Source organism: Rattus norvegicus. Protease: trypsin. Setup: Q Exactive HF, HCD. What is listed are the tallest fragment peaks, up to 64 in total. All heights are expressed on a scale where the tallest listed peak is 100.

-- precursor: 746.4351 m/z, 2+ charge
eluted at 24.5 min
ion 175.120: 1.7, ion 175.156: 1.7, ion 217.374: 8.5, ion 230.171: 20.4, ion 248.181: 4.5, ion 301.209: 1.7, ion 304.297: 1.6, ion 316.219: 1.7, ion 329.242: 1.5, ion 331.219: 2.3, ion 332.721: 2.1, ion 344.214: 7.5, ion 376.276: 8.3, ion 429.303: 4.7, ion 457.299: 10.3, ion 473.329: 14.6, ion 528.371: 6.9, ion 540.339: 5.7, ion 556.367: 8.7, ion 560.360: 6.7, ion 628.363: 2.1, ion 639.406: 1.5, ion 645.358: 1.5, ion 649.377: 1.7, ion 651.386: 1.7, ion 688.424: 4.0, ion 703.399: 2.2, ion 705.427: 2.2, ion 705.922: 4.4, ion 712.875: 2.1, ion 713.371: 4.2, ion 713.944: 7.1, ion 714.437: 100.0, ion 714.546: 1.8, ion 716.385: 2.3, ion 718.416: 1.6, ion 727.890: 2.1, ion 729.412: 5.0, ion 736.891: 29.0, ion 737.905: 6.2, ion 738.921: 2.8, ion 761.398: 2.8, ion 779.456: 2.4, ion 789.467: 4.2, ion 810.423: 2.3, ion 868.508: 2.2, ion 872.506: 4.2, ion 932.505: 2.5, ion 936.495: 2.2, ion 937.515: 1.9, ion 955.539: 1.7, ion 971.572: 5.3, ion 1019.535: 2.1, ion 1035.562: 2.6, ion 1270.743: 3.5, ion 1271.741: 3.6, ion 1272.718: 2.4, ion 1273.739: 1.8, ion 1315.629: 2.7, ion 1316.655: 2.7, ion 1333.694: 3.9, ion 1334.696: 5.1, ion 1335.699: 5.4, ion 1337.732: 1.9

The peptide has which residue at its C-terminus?
Lysine (K)

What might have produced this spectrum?
[TMT6plex]-NIVM[Oxidation]TQSPK[TMT6plex]
Match confidence: confident, 99%
Could also be: none in contention

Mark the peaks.
* 230.171 = tag ion
* 316.219 = a1
* 344.214 = b1
* 376.276 = y1
* 429.303 = a2
* 457.299 = b2
* 473.329 = y2
* 528.371 = a3
* 556.367 = b3
* 560.360 = y3
* 639.406 = b4-64
* 688.424 = y4
* 703.399 = b4
* 714.437 = prec-64^2+
* 789.467 = y5
* 868.508 = b6-64
* 872.506 = y6-64
* 932.505 = b6
* 936.495 = y6
* 955.539 = b7-64
* 971.572 = y7-64
* 1019.535 = b7
* 1035.562 = y7

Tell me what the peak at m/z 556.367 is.
The ion at m/z 556.367 is b3, corresponding to the first 3 residues (NIV), charge 1+.